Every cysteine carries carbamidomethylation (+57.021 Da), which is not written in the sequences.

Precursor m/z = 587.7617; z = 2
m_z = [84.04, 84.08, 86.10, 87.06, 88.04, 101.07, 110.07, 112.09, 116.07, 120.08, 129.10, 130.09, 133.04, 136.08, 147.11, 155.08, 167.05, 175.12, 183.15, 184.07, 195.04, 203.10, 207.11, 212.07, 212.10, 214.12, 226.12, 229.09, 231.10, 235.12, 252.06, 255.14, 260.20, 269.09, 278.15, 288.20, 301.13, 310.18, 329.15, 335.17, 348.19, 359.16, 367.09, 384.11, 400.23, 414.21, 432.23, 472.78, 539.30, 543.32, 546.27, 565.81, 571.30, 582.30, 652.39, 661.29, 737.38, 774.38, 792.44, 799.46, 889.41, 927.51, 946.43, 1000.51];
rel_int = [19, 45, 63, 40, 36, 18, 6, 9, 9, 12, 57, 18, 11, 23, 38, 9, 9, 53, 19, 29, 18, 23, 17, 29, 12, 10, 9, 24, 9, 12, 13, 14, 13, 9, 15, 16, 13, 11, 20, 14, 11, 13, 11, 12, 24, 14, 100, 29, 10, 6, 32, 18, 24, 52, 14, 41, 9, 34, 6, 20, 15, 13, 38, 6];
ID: NNGDLDNPGMK
ID confidence: 0.99
Formula: C46H75N15O19S
Calculated mass: 1173.5084 Da
Precursor error: +0.3 ppm
Matched intensity: 49%
Bond coverage: 9 of 10
Observed mass: 1173.509 Da
Order not shown by the fragments: none
Assignments: {"y1 +K": 147.11, "y2 +M": 278.15, "y3 +G": 335.17, "y4 +P": 432.23, "y5 +N": 546.27, "y6 +D": 661.29, "y7 +L": 774.38, "y8 +D": 889.41, "y9 +G": 946.43, "b2 +NN": 229.09, "y1-H2O": 129.10, "y1-NH3": 130.09, "y4-H2O": 414.21, "b2-NH3": 212.07, "b3-NH3": 269.09, "b4-NH3": 384.11, "a1": 87.06, "K-NH3 immonium": 84.08, "L/I immonium": 86.10, "D immonium": 88.04}

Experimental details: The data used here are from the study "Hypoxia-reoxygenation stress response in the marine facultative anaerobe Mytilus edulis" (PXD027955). Species of origin: Mytilus edulis. Protein cleavage by trypsin. The instrument was Q Exactive.